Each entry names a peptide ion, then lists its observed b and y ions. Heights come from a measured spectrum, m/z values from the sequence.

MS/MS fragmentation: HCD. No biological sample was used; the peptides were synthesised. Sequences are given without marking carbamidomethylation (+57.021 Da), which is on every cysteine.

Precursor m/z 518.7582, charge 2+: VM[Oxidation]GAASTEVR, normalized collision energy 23
175.119 / 27 (y1)
247.111 / 369 (b2)
274.187 / 66 (y2)
304.133 / 72 (b3)
375.170 / 155 (b4)
403.230 / 23 (y3)
446.207 / 64 (b5)
469.224 / 391 (y9++)
504.278 / 52 (y4)
533.239 / 9 (b6)
591.310 / 170 (y5)
634.286 / 5 (b7)
662.347 / 270 (y6)
733.384 / 63 (y7)
763.329 / 17 (b8)
790.405 / 999 (y8)
862.398 / 9 (b9)
937.441 / 33 (y9)

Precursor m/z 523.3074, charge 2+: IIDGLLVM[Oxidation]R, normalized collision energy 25
175.119 / 16 (y1)
227.175 / 345 (b2)
267.657 / 1 (y4++)
322.154 / 35 (y2)
324.199 / 1 (y5++)
342.202 / 76 (b3)
352.710 / 1 (y6++)
399.224 / 94 (b4)
410.223 / 6 (y7++)
421.223 / 109 (y3)
466.765 / 38 (y8++)
512.308 / 55 (b5)
534.307 / 185 (y4)
625.392 / 15 (b6)
647.391 / 35 (y5)
704.412 / 169 (y6)
724.460 / 5 (b7)
819.439 / 999 (y7)
871.496 / 2 (b8)
932.523 / 97 (y8)

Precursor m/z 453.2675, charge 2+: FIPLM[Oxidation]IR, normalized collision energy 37
175.119 / 353 (y1)
261.160 / 91 (b2)
274.665 / 20 (y4++)
288.203 / 175 (y2)
323.191 / 607 (y5++)
435.238 / 455 (y3)
548.323 / 772 (y4)
645.375 / 999 (y5)